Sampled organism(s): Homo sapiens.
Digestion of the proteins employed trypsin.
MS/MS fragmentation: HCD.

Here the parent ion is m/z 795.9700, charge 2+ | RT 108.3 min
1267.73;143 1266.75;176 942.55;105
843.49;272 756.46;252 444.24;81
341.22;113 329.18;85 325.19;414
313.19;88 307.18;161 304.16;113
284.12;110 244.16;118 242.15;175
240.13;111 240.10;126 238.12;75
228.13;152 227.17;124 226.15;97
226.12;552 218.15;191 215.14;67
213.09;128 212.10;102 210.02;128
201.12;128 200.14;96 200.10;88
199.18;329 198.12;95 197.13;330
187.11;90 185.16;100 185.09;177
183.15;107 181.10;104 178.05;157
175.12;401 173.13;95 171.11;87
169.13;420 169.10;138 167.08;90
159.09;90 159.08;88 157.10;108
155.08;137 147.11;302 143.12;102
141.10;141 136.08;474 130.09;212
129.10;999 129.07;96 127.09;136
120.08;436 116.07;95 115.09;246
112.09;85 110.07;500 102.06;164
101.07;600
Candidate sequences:
#1 VPQPVQVSPSLLQAK (prob. 0.90)
Mods: none
Monoisotopic mass: 1589.9141 Da
Species: Homo sapiens
Precursor neutral mass: 1589.925 Da
Residues whose order the peaks leave open: V1-P2, P4-Q6, P9-Q13
Matched peaks:
  129.10 y_1-H2O
  101.07 imm(Q)
  169.13 a_2
  325.19 b_3
  197.13 b_2
  147.11 y_1
  843.49 y_8
  756.46 y_7
  130.09 y_1-NH3
  218.15 y_2
  1266.75 y_12
  307.18 b_3-H2O
  201.12 y_2-NH3
  942.55 y_9
  200.14 y_2-H2O
  313.19 LQA internal
  329.18 y_3-NH3